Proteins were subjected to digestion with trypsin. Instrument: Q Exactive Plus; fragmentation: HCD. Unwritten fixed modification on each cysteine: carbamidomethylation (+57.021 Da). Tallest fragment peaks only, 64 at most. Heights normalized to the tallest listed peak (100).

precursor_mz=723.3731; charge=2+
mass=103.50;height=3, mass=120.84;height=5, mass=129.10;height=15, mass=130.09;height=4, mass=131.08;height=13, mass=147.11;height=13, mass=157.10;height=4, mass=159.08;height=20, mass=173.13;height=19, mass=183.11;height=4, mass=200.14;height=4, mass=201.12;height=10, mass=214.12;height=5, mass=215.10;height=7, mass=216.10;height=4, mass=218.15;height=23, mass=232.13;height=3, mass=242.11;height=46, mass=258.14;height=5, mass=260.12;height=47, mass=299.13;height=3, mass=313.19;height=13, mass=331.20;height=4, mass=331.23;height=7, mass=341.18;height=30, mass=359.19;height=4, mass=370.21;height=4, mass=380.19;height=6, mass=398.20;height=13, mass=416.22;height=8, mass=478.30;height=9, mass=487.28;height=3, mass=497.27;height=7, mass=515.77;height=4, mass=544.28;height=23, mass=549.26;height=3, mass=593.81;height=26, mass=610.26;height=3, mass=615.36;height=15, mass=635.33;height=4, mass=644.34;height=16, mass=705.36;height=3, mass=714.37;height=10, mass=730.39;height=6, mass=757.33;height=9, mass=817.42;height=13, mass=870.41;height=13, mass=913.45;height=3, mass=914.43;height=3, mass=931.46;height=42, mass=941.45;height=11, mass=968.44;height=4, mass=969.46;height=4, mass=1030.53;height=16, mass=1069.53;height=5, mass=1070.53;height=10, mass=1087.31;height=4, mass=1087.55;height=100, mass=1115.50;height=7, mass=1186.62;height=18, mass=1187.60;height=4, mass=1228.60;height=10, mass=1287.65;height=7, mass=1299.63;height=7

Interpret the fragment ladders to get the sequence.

In neutral form, the 2+ precursor at m/z 723.3731 has a mass of 1444.732 Da.

y series (read from the C-terminus; start 19.018, water plus a proton):
y1 147.11: +128.09 = K
y2 218.15: +71.04 = A
y3 331.23: +113.08 = L/I
y4 478.30: +147.07 = F
y5 615.36: +137.06 = H
y6 730.39: +115.03 = D
y7 817.42: +87.03 = S
y8 931.46: +114.04 = N
y9 1030.53: +99.07 = V
y10 1087.55: +57.02 = G
y11 1186.62: +99.07 = V
End of the y ladder to MH+: 259.12 = a gap that may be C(+57.02) + V, or K + M, or M + Q (this step gives no order)

Reading from the N-terminal end, the b series starts at a proton (1.007):
b2 159.08: +158.07 = a gap that may be A + S, or G + T (this step gives no order)
b3 260.12: +101.04 = T
b4 359.19: +99.07 = V
b5 416.22: +57.03 = G
b? 968.44: +552.22 = a gap of unknown composition
b? 1115.50: +147.06 = F
b? 1228.60: +113.10 = L/I
b? 1299.63: +71.03 = A
Delta (MH+ - H2O - last b): 128.10 = K

Result: (158.07 Da)TVGVNSDHFLAK, incomplete where a mass is shown. L is written for L/I.

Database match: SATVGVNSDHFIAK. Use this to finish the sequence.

158.07: SA, 158.069 by calculation
The whole peptide comes to 1444.731 Da, against 1444.732 measured.

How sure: 99%
Marked peaks:
mz,ion
147.11,y1
218.15,y2
331.23,y3
478.30,y4
615.36,y5
730.39,y6
817.42,y7
931.46,y8
1030.53,y9
515.77,y9^2+
1087.55,y10
544.28,y10^2+
1186.62,y11
593.81,y11^2+
644.34,y12^2+
159.08,b2
260.12,b3
359.19,b4
416.22,b5
968.44,b10
1115.50,b11
1228.60,b12
1299.63,b13
129.10,y1-H2O
130.09,y1-NH3
200.14,y2-H2O
201.12,y2-NH3
913.45,y8-H2O
914.43,y8-NH3
1070.53,y10-NH3
635.33,y12-H2O^2+
242.11,b3-H2O
341.18,b4-H2O
398.20,b5-H2O
497.27,b6-H2O
549.26,b11-H2O^2+
131.08,a2
232.13,a3
331.20,a4
714.37,p-H2O^2+
157.10,internal-VG
214.12,internal-VN
258.14,internal-TVG
370.21,internal-VGVN